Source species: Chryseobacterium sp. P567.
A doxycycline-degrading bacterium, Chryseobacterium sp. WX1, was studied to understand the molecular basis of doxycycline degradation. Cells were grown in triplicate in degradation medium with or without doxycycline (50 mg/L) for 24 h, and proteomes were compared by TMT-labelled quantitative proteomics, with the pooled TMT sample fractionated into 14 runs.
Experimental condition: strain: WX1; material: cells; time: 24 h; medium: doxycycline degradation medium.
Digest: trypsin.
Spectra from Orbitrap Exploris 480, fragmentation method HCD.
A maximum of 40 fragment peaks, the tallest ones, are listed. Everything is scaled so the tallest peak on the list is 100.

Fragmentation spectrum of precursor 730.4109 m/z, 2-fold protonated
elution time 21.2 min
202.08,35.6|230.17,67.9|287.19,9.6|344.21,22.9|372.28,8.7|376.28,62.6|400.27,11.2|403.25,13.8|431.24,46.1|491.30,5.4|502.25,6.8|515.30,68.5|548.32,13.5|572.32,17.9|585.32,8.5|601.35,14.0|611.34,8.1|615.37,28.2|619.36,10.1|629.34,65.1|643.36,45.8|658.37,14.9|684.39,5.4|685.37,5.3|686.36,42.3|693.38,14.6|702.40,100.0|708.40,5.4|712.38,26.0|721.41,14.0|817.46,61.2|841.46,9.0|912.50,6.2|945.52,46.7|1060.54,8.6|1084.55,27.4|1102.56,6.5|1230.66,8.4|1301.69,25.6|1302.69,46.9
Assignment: [+229.1629]-GLDGAPTAGDK[+229.1629]
How sure: almost certain, 99%
Calculated mass: 1458.8084 Da | Mass error: -0.8 ppm | Matched intensity: 61% | Bonds covered: 9 of 10 | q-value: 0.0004 | Cleavage: one end was not made by the enzyme | Stretches of unproven order: P6-T7
Annotated peaks:
702.40: y5-H2O
515.30: b3
230.17: whole tag
376.28: y1
817.46: y6
945.52: y8
643.36: b5
615.37: a5
1084.55: b10
572.32: b4
601.35: y4-H2O
721.41: parent-H2O 2+
548.32: y3
400.27: b2
619.36: y4
287.19: b1
841.46: b7
372.28: a2
1060.54: y9
912.50: b8
491.30: y2